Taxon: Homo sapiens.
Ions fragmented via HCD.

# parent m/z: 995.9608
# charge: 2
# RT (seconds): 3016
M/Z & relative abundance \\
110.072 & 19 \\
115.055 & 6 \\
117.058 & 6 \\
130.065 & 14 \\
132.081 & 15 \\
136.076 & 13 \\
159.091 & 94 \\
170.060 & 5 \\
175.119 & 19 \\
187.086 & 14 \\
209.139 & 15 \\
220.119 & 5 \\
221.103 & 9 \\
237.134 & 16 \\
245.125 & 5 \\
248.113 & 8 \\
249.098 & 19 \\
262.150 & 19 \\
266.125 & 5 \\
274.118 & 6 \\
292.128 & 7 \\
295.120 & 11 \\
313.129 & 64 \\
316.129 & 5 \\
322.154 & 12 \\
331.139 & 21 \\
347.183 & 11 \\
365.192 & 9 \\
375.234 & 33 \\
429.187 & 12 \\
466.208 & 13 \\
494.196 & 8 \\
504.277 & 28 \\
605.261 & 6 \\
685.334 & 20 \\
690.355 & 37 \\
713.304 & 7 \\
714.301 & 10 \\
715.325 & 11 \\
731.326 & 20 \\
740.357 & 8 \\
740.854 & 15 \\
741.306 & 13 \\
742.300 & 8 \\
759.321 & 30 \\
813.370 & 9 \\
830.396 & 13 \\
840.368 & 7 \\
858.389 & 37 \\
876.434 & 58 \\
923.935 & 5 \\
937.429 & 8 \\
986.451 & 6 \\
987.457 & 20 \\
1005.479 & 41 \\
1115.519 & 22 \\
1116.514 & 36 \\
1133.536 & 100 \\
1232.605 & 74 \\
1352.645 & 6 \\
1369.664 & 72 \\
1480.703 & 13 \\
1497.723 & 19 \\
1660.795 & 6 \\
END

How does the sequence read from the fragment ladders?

The precursor m/z of 995.9608 at charge 2+ translates to a neutral mass of 1989.907 Da.

y ladder (C-terminus first), start = water + proton (19.018):
y1 175.119: +156.101 = R
y2 262.150: +87.031 = S
y3 375.234: +113.084 = L/I
y4 504.277: +129.043 = E
y5 690.355: +186.078 = W
y6 876.434: +186.079 = W
y7 1005.479: +129.045 = E
y8 1133.536: +128.057 = Q
y9 1232.605: +99.069 = V
y10 1369.664: +137.059 = H
y11 1497.723: +128.059 = Q
y12 1660.795: +163.072 = Y
Whole peptide (MH+) minus the last y ion: 330.12 = residues not identified by this step

b-ion ladder, read starting at the N-terminus, from a single proton (1.007):
b? 331.139: +330.132 = residues not identified by this step
b? 759.321: +428.182 = residues not identified by this step
b? 858.389: +99.068 = V
b? 986.451: +128.062 = Q

Result: {330.132}YQHVQEWWELSR, incomplete where a mass is shown. Each L may be isoleucine.

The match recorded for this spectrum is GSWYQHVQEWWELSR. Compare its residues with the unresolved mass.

330.132 = GSW (calculated 330.133)
Calculated mass 1989.912 Da; observed 1989.907 Da.

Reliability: 99%
Explained peaks:
110.072 → immonium H
136.076 → immonium Y
159.091 → immonium W
175.119 → y(1)
209.139 → int HV-CO
237.134 → int HV
245.125 → y(2)-NH3
262.150 → y(2)
266.125 → int QH
274.118 → int SW
292.128 → int YQ
313.129 → b(3)-H2O
316.129 → int EW
331.139 → b(3)
365.192 → int QHV
375.234 → y(3)
429.187 → int YQH
504.277 → y(4)
685.334 → y(10)++
690.355 → y(5)
731.326 → a(6)
740.357 → y(11)-H2O++
740.854 → y(11)-NH3++
741.306 → b(6)-H2O
742.300 → b(6)-NH3
759.321 → b(6)
830.396 → a(7)
858.389 → b(7)
876.434 → y(6)
923.935 → y(13)++
986.451 → b(8)
987.457 → parent-NH3++
1005.479 → y(7)
1115.519 → y(8)-H2O
1116.514 → y(8)-NH3
1133.536 → y(8)
1232.605 → y(9)
1352.645 → y(10)-NH3
1369.664 → y(10)
1480.703 → y(11)-NH3
1497.723 → y(11)
1660.795 → y(12)